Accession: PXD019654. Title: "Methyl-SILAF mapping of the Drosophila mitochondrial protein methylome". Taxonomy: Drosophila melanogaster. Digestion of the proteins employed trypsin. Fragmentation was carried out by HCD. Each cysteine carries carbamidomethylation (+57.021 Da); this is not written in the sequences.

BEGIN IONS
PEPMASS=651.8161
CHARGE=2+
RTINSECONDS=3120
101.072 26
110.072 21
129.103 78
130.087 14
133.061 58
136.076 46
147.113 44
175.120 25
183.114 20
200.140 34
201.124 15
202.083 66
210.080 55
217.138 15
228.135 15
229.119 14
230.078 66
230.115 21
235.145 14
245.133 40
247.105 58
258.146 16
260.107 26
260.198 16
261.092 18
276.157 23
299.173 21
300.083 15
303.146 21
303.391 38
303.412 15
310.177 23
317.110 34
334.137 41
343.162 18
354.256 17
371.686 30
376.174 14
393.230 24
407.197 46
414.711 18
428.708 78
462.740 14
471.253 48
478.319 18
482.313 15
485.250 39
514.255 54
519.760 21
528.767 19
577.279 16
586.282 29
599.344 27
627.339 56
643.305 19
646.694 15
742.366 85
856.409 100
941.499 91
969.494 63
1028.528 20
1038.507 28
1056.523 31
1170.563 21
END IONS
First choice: YRGHLDNISNN (very strong)
Chemical formula: C54H83N19O19
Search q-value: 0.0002
Termini: one end was not made by the enzyme
Order not fixed by the main ion series: Y1-H4
Fragment assignments:
110.072 immonium H
133.061 y1+
136.076 immonium Y
183.114 internal IS-H2O
200.140 internal NI-CO
201.124 internal IS
202.083 internal SN
228.135 internal NI
229.119 internal LD
230.078 y2-NH3+
247.105 y2+
303.146 b2-NH3+
317.110 y3-NH3+
334.137 y3+
343.162 internal LDN
371.686 b6++
428.708 b7++
485.250 b8++
514.255 b4+
519.760 b9-H2O++
528.767 b9++
577.279 b10-NH3++
599.344 a5+
627.339 b5+
643.305 precursor-NH3++
742.366 b6+
856.409 b7+
941.499 a8+
969.494 b8+
1028.528 a9+
1038.507 b9-H2O+
1056.523 b9+
1170.563 b10+